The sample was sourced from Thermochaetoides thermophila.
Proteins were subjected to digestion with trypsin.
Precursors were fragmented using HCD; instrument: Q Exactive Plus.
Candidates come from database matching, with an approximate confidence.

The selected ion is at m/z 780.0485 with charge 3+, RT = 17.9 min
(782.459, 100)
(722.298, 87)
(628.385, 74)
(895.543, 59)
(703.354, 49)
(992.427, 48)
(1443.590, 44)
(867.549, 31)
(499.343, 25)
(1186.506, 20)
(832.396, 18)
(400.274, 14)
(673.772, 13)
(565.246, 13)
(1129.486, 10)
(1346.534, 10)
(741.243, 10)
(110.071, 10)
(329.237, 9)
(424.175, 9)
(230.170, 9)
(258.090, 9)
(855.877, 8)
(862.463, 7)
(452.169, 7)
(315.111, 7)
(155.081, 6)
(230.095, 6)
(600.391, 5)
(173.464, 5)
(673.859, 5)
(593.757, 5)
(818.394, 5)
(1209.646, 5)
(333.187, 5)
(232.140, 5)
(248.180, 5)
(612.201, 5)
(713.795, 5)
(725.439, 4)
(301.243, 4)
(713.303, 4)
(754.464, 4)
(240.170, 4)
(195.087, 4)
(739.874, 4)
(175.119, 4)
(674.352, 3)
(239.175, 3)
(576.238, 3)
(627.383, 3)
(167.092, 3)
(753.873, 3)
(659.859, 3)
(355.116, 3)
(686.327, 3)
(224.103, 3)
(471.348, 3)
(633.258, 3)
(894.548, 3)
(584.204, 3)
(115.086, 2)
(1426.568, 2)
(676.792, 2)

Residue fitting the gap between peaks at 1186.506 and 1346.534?
The peaks are 160.028 apart, matching cysteine (C) with carbamidomethylation with residue mass 160.031.

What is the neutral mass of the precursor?
Neutral mass: 2337.124 Da; formula: (m/z − 1.00728) × 3.

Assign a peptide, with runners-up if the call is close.
(tmt)-VAVEPGIPC(cam)GHC(cam)EPC(cam)LTGR
Match confidence: 0.99

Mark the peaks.
175.119 (y1); 232.140 (y2); 333.187 (y3); 703.354 (y6); 832.396 (y7); 992.427 (y8); 1129.486 (y9); 565.246 (y9^2); 1186.506 (y10); 593.757 (y10^2); 1346.534 (y11); 673.772 (y11^2); 1443.590 (y12); 722.298 (y12^2); 855.877 (y15^2); 329.237 (b1); 400.274 (b2); 499.343 (b3); 628.385 (b4); 725.439 (b5); 782.459 (b6); 895.543 (b7); 1209.646 (b10); 673.859 (b11^2); 753.873 (b12^2); 818.394 (b13^2); 686.327 (y6-NH3); 1426.568 (y12-NH3); 301.243 (a1); 471.348 (a3); 600.391 (a4); 754.464 (a6); 867.549 (a7); 155.081 (int(PG)); 167.092 (int(GH-CO)); 195.087 (int(GH)); 230.095 (int(PC(cam)-CO)); 258.090 (int(PC(cam))); 315.111 (int(PC(cam)G)); 355.116 (int(C(cam)GH)); 452.169 (int(PC(cam)GH)); 612.201 (int(PC(cam)GHC(cam))); 741.243 (int(PC(cam)GHC(cam)E)); 110.071 (H immonium); 230.170 (whole tag)

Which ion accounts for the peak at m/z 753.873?
The signal at m/z 753.873 corresponds to b12^2, namely the first 12 residues (VAVEPGIPCGHC), charge 2+.

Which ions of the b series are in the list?
b1, b2, b3, b4, b5, b6, b7, b10, b11, b12 and b13.

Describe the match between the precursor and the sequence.
Error in ppm: +0.3 (calculated m/z 780.0483).